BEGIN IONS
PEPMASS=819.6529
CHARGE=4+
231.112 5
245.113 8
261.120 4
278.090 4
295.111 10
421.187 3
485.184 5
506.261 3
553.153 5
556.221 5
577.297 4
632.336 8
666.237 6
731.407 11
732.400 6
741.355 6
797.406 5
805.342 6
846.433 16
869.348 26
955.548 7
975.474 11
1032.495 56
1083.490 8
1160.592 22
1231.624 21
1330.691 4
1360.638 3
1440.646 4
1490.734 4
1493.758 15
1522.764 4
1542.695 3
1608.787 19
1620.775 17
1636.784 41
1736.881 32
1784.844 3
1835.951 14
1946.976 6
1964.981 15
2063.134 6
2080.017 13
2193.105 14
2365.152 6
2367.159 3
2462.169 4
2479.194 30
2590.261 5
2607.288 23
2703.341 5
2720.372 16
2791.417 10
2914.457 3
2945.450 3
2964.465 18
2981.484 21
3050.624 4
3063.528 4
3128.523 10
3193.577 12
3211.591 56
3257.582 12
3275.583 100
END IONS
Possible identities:
1. FM[+15.9949]W[+3.9949]ALKNGDLDEVKDYVAKGEDVNRTLE (90%)
Modified residues: oxidation on M2 and oxidation to kynurenine on W3
Molecular formula: C143H223N37O49S
Error: +0.3 ppm
Backbone bonds with an ion: 22 of 27
Protein: Myotrophin (MTPN, P58546)
Location: 6-33
Neutral mass: 3274.582 Da
Fragment assignments: 632.34: y5+; 731.41: y6+; 846.43: y7+; 975.47: y8+; 1032.50: y9+; 1160.59: y10+; 1231.62: y11+; 1330.69: y12+; 1493.76: y13+; 1608.79: y14+; 1736.88: y15+; 1835.95: y16+; 1964.98: y17+; 2080.02: y18+; 2193.11: y19+; 2365.15: y21+; 2479.19: y22+; 2607.29: y23+; 2720.37: y24+; 2791.42: y25+; 2981.48: y26+; 295.11: b2+; 485.18: b3+; 556.22: b4+; 797.41: b6+; 1083.49: b9+; 1440.65: b12+; 3128.52: b27+; 1946.98: y17-H2O+; 2462.17: y22-NH3+; 2590.26: y23-NH3+; 2703.34: y24-NH3+; 2964.47: y26-NH3+; 231.11: b2-CH4SO+; 421.19: b3-CH4SO+; 3275.58: p+; 506.26: VKDY internal

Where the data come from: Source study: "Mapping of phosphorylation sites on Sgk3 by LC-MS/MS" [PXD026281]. The sample was obtained from Homo sapiens. Recorded for this sample: strain: HEK 293T cells (expression host); material: purified recombinant Sgk3 protein; extract: GluC digest. The protease used was Glu-C. For these measurements the instrument was Q Exactive. Note that fragments of known charge are reported as if singly charged.